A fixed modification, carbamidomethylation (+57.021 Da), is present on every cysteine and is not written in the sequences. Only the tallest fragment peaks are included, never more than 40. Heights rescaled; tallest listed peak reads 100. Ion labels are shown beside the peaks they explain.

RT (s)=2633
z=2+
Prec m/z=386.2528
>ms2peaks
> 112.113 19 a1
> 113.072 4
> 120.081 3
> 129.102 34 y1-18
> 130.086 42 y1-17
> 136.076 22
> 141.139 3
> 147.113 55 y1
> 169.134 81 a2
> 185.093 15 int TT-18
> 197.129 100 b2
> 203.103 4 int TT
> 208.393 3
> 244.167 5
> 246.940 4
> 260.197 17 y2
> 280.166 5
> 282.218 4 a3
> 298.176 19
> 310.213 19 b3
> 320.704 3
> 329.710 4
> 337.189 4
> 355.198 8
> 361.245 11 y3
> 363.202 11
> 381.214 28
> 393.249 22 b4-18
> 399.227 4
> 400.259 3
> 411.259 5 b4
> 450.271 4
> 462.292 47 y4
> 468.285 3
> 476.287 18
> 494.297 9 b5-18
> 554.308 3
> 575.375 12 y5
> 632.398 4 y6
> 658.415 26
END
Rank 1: [+26.0157]-LGITTIK 85%
Mods: an acetaldehyde adduct on the N-terminus
Mass error: +1.1 ppm
Explained intensity: 73%
Backbone bonds with an ion: 6 of 6
Source protein: Glycine amidinotransferase, mitochondrial (GATM, P50440)
Location: 386-392
Neutral mass: 770.491 Da
Residues the ladder does not order: none

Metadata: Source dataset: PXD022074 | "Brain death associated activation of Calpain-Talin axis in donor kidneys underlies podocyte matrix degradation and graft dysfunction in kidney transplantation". Species sampled: Homo sapiens. Experimental condition: run type: fraction series; material: kidney cortex biopsy, pooled; fraction: gel slice 15. The enzyme used for digestion was trypsin. Spectra were acquired on Q Exactive HF.